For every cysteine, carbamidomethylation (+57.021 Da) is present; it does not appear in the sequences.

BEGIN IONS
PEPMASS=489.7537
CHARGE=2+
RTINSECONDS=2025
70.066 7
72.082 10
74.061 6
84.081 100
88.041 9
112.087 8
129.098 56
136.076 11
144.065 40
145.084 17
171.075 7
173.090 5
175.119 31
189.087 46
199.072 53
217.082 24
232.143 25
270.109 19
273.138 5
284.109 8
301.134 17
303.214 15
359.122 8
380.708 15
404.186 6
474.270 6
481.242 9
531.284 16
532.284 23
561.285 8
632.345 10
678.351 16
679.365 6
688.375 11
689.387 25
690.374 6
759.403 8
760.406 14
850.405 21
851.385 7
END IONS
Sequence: KGDFGAVER
Estimated confidence: 90%
PTMs: none | Elemental formula: C42H67N13O14 | Theoretical neutral mass: 977.4930 Da | Share of listed intensity explained: 31% | From protein: PTS system, mannose-specific IIC component (manM, A0A0H2UNA0) | Position in protein: 132-140 | Measured neutral mass: 977.493 Da | Stretches of unproven order: G2-D3, A6-E8
Matched peaks:
| m/z | ion |
|---|---|
| 84.081 | K-17 immonium |
| 175.119 | y1 |
| 850.405 | y8 |
| 678.351 | y6 |
| 531.284 | y5 |
| 72.082 | V immonium |
| 481.242 | parent-17^2+ |
| 88.041 | D immonium |
| 112.087 | R-17 immonium |
| 474.270 | y4 |

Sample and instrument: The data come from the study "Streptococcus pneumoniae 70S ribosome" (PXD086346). The sample was prepared from Streptococcus pneumoniae TIGR4. Recorded for this sample: strain: TIGR4; material: purified 70S ribosome; extract: in-gel trypsin digest, three gel slices. The protease used was trypsin. Instrument | Q Exactive HF.